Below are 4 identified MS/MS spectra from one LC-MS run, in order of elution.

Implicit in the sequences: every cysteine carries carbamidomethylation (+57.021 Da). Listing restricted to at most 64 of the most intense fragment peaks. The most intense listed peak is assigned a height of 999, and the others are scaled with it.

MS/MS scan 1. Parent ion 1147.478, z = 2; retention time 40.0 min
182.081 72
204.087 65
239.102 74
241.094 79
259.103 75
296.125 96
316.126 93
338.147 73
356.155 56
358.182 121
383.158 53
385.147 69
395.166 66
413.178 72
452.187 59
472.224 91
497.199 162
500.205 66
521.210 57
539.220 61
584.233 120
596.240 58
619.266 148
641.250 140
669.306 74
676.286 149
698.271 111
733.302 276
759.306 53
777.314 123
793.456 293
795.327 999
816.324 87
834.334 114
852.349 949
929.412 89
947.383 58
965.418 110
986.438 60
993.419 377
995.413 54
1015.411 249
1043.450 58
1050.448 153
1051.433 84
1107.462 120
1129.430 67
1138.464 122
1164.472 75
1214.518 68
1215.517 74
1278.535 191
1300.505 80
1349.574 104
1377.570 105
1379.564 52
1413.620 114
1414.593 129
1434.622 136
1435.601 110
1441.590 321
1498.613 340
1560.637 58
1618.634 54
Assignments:
- y1, 182.081
- y2, 239.102
- y3, 296.125
- y4, 383.158
- y6, 497.199
- y7, 584.233
- y8, 641.250
- y9, 698.271
- y10, 795.327
- y11, 852.349
- y12, 1015.411
- y16, 1300.505
- y18, 1560.637
- b4, 358.182
- b5, 472.224
- b6, 619.266
- b7, 676.286
- b8, 733.302
- b10, 993.419
- b11, 1050.448
- b12, 1107.462
- b13, 1164.472
- b14, 1278.535
- b15, 1441.590
- b16, 1498.613
- y10-H2O, 777.314
- y11-H2O, 834.334
- b8-CH4SO, 669.306
- b11-CH4SO, 986.438
- b16-CH4SO, 1434.622
- b22-NH3^2+, 947.383
- p-NH3^2+, 1138.464
- GGSG internal, 259.103
- PGGSG internal, 356.155
- PGGSGG internal, 413.178
Best match: GGSRNM(ox)GGPYGGGNYGPGGSGGSGGY with an M+1 precursor (fairly high)
Calculated monoisotopic mass: 2291.9250 Da
Share of listed intensity explained: 72%
From protein: Heterogeneous nuclear ribonucleoproteins A2/B1 (HNRNPA2B1, P22626)
Protein's organism: Homo sapiens

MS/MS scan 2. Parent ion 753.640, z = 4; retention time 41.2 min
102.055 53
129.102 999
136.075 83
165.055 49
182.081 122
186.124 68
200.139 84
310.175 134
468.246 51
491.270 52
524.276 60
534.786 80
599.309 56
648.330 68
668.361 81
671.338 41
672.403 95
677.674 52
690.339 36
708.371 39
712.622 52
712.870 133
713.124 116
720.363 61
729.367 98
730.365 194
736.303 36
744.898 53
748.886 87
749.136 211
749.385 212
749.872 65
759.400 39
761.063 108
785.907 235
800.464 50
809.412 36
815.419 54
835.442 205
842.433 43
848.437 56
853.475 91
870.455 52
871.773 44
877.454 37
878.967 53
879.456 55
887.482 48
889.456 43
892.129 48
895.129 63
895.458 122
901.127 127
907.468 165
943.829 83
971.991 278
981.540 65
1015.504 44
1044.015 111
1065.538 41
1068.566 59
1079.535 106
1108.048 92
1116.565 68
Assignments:
- y1, 182.081
- y2, 310.175
- y4, 468.246
- y6, 668.361
- y8, 853.475
- y10, 981.540
- y10^2+, 491.270
- y11, 1068.566
- y11^2+, 534.786
- y12^2+, 599.309
- y14^2+, 671.338
- y22^3+, 761.063
- b6, 730.365
- b8, 1015.504
- b12^2+, 729.367
- b13^2+, 785.907
- b13^3+, 524.276
- b14^2+, 835.442
- b15^2+, 878.967
- b16^2+, 907.468
- b17^2+, 971.991
- b17^3+, 648.330
- b19^2+, 1044.015
- b20^2+, 1079.535
- b21^2+, 1108.048
- b23^3+, 815.419
- b24^3+, 848.437
- b26^3+, 901.127
- b27^3+, 943.829
- b12-H2O^2+, 720.363
- b15-NH3^2+, 870.455
- p-H2O^4+, 748.886
- p-NH3^4+, 749.136
- GK internal, 186.124
- AK internal, 200.139
- imm(E), 102.055
- imm(Y), 136.075
- p-NH3^4+ iso1, 749.385
Best match: KQMARDERNQSIIVSGESGAGKTVSAKY with an M+1 precursor (high)
Calculated monoisotopic mass: 3009.5302 Da
Share of listed intensity explained: 61%
From protein: Unconventional myosin-Va (MYO5A, Q9Y4I1)
Protein's organism: Homo sapiens

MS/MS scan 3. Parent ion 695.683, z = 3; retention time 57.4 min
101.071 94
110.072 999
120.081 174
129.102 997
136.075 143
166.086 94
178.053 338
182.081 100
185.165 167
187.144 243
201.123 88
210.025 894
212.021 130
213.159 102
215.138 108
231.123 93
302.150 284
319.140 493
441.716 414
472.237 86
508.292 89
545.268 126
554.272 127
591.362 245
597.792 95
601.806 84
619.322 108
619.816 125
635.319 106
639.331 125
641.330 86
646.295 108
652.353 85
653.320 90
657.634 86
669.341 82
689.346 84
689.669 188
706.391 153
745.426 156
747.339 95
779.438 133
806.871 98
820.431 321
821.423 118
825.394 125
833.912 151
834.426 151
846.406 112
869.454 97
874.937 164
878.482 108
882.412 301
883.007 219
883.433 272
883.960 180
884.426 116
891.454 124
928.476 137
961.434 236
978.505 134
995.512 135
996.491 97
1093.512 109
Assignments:
- y1, 182.081
- y2, 319.140
- y5, 646.295
- y6, 747.339
- y7, 846.406
- y8, 961.434
- y9^2+, 545.268
- y10^2+, 601.806
- b4, 508.292
- b5, 639.331
- b7, 882.412
- b7^2+, 441.716
- b8, 995.512
- b10^2+, 619.816
- b11^2+, 669.341
- b14^2+, 833.912
- b14-NH3^2+, 825.394
- b15-NH3^2+, 874.937
- p-H2O^3+, 689.346
- p-NH3^3+, 689.669
- DLKD internal, 472.237
- imm(Q), 101.071
- imm(H), 110.072
- imm(Y), 136.075
Best match: IRTHMQDLKDVTNNVHY with an M+1 precursor (high)
Calculated monoisotopic mass: 2083.0269 Da
Share of listed intensity explained: 38%
From protein: Septin-7 (SEPTIN7, Q16181)
Protein's organism: Homo sapiens

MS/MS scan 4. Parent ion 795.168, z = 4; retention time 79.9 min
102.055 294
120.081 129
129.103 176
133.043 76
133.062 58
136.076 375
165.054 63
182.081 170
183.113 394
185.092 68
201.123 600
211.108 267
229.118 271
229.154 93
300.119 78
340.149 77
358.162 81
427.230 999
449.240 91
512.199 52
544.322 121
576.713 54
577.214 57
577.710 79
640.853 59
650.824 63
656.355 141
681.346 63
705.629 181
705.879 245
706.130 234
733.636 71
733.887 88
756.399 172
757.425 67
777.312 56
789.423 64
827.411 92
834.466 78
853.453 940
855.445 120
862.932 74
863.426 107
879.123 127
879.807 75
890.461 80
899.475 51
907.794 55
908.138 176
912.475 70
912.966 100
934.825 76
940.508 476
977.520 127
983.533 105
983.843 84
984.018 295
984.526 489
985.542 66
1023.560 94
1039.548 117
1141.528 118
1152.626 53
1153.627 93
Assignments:
- y4, 544.322
- y6, 756.399
- y7, 853.453
- y7^2+, 427.230
- y9, 1023.560
- y11^2+, 640.853
- y20^2+, 1153.627
- y25^3+, 940.508
- y25^4+, 705.629
- b2, 229.118
- b3, 358.162
- b2-H2O, 211.108
- b3-H2O, 340.149
- a1, 102.055
- a2, 201.123
- PS internal, 185.092
- PSD internal, 300.119
- y25^4+ iso1, 705.879
- y25^4+ iso2, 706.130
Best match: EVEPSDTIENVKAKIQDKEGIPPDQQRL with an M+1 precursor (fairly high)
Calculated monoisotopic mass: 3175.6361 Da
Share of listed intensity explained: 51%

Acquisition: The analysed material came from Homo sapiens. Sarkosyl-insoluble filaments were extracted from cortex of individuals with FTLD-TDP Type C and analysed by chymotryptic peptide mass spectrometry. The aim was to identify the proteins that make up the filaments, including ANXA11 together with TDP-43. Runs are STAGE-tip peptide fractions from two individuals. Protease: chymotrypsin. Run on Q Exactive Plus, fragmented with HCD.